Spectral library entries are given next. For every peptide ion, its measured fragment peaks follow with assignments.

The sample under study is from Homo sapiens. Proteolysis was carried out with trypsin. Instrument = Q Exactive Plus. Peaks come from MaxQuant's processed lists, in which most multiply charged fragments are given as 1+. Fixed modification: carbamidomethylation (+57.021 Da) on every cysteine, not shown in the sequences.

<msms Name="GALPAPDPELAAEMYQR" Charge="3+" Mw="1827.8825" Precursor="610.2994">
<mz_array>102.055 104.053 110.071 120.081 129.103 133.043 136.076 141.102 147.112 169.097 173.128 175.119 185.092 187.144 197.128 199.180 213.087 215.138 217.134 227.175 235.108 239.095 242.149 263.103 299.062 301.186 303.175 344.180 355.070 376.189 381.176 394.655 404.226 457.263 466.241 517.312 552.337 570.349 572.632 586.370 588.346 597.282 607.272 645.369 659.387 701.398 720.352 726.319 765.421 773.451 788.305 791.387 797.357 798.450 819.414 844.490 868.392 981.467 1031.495 1032.485 1207.567 1207.578 1419.661 1828.025</mz_array>
<intensity_array>15 8 8 24 21 6 14 14 8 14 11 28 11 14 13 41 30 16 10 20 14 18 7 29 11 10 10 8 100 16 11 8 32 9 14 30 6 16 8 18 48 23 13 6 33 5 9 25 14 32 29 7 28 69 49 24 21 13 51 8 17 25 18 97</intensity_array>
<ion>"E immonium" "M immonium" "" "" "" "" "Y immonium" "" "" "" "" "y1" "" "" "" "" "" "" "" "" "" "" "b3" "" "" "" "y2" "" "" "" "" "" "" "" "y3" "" "" "" "" "" "" "y4" "" "" "" "" "" "y5" "" "" "" "" "y6" "" "" "" "y7" "y8" "" "" "" "y10" "y12" ""</ion>
</msms>
Estimated confidence: high, 99%